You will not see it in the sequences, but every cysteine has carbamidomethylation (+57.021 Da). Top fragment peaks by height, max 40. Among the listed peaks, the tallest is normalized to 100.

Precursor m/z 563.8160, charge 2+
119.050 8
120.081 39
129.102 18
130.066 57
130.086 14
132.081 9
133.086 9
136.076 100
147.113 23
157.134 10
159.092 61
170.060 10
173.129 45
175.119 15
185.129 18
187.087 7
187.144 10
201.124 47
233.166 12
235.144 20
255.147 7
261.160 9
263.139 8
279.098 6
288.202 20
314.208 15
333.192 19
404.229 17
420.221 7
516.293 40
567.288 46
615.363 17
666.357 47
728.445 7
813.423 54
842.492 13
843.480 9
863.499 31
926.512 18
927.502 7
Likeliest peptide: SLLFVFTSGR
Est. probability: 99%
Other candidates: none found
Matched intensity: 36%
Protein: ER membrane protein complex subunit 1 (Tb04.5E12.1170, Q57ZY7)
Location: 691-700
Order taken from the database: S1-L2, T7-G9
Peak assignments:
| m/z | ion |
|---|---|
| 120.08 | imm. F |
| 173.13 | a2 |
| 175.12 | y1 |
| 201.12 | b2 |
| 314.21 | b3 |
| 420.22 | y4 |
| 567.29 | y5 |
| 666.36 | y6 |
| 813.42 | y7 |
| 926.51 | y8 |

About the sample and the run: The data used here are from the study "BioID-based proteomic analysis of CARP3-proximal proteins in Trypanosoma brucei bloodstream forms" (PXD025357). The analysed material came from Trypanosoma brucei. Recorded for this sample: material: cells; time: bloodstream form. Protein cleavage by trypsin. Mass spectrometer used: Q Exactive. Peaks come from MaxQuant's processed lists, in which most multiply charged fragments are given as 1+.